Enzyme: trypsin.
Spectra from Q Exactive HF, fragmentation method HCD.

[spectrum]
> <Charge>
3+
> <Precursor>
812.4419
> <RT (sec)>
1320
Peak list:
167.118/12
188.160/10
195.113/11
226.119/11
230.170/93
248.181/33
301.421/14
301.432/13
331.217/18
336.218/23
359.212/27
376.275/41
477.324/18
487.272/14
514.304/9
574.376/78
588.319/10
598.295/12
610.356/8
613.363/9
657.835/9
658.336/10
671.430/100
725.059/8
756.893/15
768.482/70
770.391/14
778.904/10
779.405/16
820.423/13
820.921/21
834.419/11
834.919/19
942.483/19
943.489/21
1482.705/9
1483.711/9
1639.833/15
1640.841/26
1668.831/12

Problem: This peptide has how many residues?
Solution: Number of residues: 19.

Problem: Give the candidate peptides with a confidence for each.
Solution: [+229.1629]-EQTSQRPGGSGPQQPPPTK[+229.1629]
P(correct): 0.99

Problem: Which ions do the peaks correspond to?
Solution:
167.118,int(PP-CO)
195.113,int(PP)
226.119,int(PQ)
230.170,whole tag
331.217,a1
336.218,y4^2+
359.212,b1
376.275,y1
477.324,y2
487.272,b2
574.376,y3
588.319,b3
657.835,b11^2+
658.336,b11^2+ iso1
671.430,y4
768.482,y5
770.391,b13^2+
834.419,b14^2+
834.919,b14^2+ iso1
942.483,b6-NH3
943.489,b6-NH3 iso1

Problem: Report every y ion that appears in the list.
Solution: y1, y2, y3, y4 and y5.